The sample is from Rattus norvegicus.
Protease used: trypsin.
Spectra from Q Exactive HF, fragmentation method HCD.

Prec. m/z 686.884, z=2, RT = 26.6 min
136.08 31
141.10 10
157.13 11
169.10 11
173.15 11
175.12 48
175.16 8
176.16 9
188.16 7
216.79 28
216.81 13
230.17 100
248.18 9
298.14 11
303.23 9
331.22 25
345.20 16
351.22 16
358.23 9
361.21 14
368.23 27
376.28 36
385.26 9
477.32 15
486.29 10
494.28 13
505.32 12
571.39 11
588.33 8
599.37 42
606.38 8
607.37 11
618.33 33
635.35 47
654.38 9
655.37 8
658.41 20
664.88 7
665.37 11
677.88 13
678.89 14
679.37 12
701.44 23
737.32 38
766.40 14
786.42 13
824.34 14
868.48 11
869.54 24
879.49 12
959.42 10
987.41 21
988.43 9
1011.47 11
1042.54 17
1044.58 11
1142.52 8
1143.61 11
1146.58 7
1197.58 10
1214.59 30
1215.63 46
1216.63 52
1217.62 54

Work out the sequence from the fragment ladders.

Precursor m/z = 686.884, charge = 2+, neutral mass = 1371.753 Da.

Starting from water plus a proton (19.018), the y series reads from the C-terminus:
y1 376.28: +357.26 = K(+229.16)
y2 477.32: +101.04 = T
y3 606.38: +129.06 = E
y4 766.40: +160.02 = C(+57.02)
y5 879.49: +113.09 = L/I
y6 1042.54: +163.05 = Y
Gap between the last y ion and the whole peptide (MH+): 330.22 = T with the terminal +229.16

Series: b; read from: N-terminus; start: a proton (1.007):
b1 331.22: +330.21 = T with the terminal +229.16
b2 494.28: +163.06 = Y
b3 607.37: +113.09 = L/I

Calculated mass 1371.747 Da; matched peptide [TMT6plex]-TYLC[Carbamidomethyl]ETK[TMT6plex]. The mass differences alone cannot distinguish L from I.

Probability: 0.99
Fragment matches: 136.08 is imm(Y), 230.17 is cleaved tag, 303.23 is a1, 331.22 is b1, 376.28 is y1, 477.32 is y2, 494.28 is b2, 606.38 is y3, 607.37 is b3, 677.88 is parent-H2O^2, 766.40 is y4, 879.49 is y5, 1042.54 is y6